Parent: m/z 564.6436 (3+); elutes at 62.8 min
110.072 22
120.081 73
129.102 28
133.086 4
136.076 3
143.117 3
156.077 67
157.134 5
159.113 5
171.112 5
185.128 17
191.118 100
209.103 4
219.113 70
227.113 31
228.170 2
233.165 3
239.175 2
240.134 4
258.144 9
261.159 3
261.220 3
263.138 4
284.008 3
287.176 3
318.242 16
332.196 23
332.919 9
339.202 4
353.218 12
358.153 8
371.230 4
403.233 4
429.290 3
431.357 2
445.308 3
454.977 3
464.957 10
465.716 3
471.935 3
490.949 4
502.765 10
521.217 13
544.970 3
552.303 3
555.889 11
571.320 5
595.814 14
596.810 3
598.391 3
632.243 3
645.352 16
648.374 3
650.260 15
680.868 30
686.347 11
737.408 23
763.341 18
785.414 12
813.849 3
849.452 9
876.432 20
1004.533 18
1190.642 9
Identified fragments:
y1: 156.077
y2: 227.113
y3: 358.153
y4: 521.217
y5: 650.260
y6: 763.341
y7: 876.432
y8: 1004.533
y8²⁺: 502.765
y9²⁺: 552.303
y10²⁺: 595.814
y11²⁺: 645.352
y12²⁺: 680.868
y13²⁺: 737.408
b2: 219.113
b3: 332.196
b4: 403.233
y2-H2O: 209.103
y5-H2O: 632.243
b6-H2O: 571.320
a2: 191.118
internal-AV-CO: 143.117
internal-LA-CO: 157.134
internal-AV: 171.112
internal-LA: 185.128
internal-VK: 228.170
internal-FL-CO: 233.165
internal-AVS-H2O: 240.134
internal-AVS: 258.144
internal-FL: 261.159
internal-LAVS: 371.230
Imm-H: 110.072
Imm-F: 120.081
Imm-Y: 136.076
Shortlist:
- AFLAVSVKLLEYMAH 0.99
Modified residues: none; Chemical formula: C80H126N18O20S; Matched intensity: 77%; Taxon: Homo sapiens; Observed mass: 1690.909 Da

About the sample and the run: This one is from Homo sapiens. Peptides were fragmented with HCD.